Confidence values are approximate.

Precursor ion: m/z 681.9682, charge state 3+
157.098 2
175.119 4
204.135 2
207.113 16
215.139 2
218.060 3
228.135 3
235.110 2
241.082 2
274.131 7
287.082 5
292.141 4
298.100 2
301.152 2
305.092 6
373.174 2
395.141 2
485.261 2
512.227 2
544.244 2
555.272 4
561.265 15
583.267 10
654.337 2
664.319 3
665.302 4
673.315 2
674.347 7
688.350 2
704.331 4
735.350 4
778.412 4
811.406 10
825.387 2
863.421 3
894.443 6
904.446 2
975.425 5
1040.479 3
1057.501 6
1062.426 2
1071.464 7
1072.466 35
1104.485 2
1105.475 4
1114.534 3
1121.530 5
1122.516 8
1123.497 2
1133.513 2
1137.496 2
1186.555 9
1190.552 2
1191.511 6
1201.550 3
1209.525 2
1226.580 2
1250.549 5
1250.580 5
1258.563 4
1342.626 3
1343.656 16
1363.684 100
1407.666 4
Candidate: AYC[Carbamidomethyl]GSVGVEYM[Oxidation]HIGNQDK
Confidence: 0.90
Chemical formula: C86H130N24O30S2; From protein: 2-oxoglutarate dehydrogenase, mitochondrial (g.20848, A0A1B6EUW2); Residues: 199-216
What each peak is: 561.265 y5, 674.347 y6 +I, 811.406 y7 +H, 1250.549 y10 +EYM[Oxidation], 825.387 y15^2, 235.110 b2 +AY, 395.141 b3 +C[Carbamidomethyl], 373.174 y3-NH3, 544.244 y5-NH3, 894.443 y8-CH4SO, 1104.485 y9-NH3, 1186.555 y10-CH4SO, 207.113 a2

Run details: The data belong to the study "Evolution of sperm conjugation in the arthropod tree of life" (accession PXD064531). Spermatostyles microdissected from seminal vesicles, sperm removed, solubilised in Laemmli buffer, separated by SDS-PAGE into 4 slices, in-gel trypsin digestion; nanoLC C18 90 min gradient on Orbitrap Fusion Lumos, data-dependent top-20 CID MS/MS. Recorded for this sample: organism: Cuerna striata; material: spermatostyles (pooled from several males); extract: SDS-PAGE gel slice, in-gel tryptic digest; fraction: gel slice 2. The proteins had been digested by trypsin. Run on Orbitrap Fusion Lumos.